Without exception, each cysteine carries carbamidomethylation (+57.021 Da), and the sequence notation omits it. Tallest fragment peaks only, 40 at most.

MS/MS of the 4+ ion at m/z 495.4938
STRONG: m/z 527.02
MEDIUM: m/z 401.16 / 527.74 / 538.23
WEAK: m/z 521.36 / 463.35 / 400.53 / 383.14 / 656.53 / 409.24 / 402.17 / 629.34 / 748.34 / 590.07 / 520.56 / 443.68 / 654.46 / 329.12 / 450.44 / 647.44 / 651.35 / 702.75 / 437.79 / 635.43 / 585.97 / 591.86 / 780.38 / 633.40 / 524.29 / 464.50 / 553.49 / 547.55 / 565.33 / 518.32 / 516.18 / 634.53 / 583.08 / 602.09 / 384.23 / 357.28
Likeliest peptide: GEAGAVGAPGSAGASGPGGLPGER (weak)
Peak assignments:
mz,ion
463.35,b12++
527.02,b14++

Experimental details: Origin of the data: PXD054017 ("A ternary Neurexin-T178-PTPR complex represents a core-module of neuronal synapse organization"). Organisms in this study: Mus musculus and Rattus norvegicus. The protein sample was treated with trypsin for digestion. Fragment ions were generated by CID. Fragment tolerance: 0.5 m/z.